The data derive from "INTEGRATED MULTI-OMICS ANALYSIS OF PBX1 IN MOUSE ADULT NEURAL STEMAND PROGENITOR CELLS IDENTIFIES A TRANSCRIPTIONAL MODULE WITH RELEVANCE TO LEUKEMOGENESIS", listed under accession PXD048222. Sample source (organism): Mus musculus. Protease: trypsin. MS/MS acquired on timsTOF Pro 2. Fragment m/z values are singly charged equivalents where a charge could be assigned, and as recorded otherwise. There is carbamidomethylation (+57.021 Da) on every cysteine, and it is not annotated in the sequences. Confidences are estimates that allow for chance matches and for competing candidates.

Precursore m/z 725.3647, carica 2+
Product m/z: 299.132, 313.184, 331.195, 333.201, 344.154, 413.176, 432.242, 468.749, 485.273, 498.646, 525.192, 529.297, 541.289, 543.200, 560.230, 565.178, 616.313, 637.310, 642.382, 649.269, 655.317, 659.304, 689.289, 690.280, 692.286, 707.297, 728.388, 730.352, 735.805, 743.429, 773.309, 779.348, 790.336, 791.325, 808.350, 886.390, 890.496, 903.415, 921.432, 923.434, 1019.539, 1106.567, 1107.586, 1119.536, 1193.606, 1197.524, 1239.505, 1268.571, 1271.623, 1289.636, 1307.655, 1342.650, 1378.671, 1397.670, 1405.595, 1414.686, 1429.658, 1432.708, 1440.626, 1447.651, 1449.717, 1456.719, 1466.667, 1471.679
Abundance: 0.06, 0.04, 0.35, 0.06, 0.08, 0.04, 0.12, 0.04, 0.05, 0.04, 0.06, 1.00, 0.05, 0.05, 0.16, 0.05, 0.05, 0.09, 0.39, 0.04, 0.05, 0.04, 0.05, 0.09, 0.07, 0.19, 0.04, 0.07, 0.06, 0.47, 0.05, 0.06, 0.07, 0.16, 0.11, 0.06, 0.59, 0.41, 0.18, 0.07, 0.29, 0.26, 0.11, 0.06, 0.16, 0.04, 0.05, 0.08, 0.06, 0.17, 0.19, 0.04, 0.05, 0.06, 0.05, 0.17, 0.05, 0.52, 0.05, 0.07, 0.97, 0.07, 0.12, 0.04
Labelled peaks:
mz,ion
331.20,y3 +PSK
432.24,y4 +T
529.30,y5 +P
642.38,y6 +L
743.43,y7 +T
890.50,y8 +F
1019.54,y9 +E
1106.57,y10 +S
1193.61,y11 +S
1307.66,y12 +N
1378.67,y13 +A
344.15,b4
560.23,b6 +SE
707.30,b7 +F
808.35,b8 +T
921.43,b9 +L
1119.54,b11 +PT
313.18,y3-H2O
1289.64,y12-H2O
413.18,b5-H2O
543.20,b6-NH3
689.29,b7-H2O
690.28,b7-NH3
790.34,b8-H2O
791.33,b8-NH3
903.42,b9-H2O
1449.72,p
Plausible peptides: {"AANSSEFTLPTPSK": "near certain"}
Molecular formula: C63H100N16O23 | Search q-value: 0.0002 | Source protein: Ubinuclein-1 (Ubn1, Q4G0F8) | Residues: 687-700 | Species: Mus musculus | Order not fixed by the main ion series: P12-K14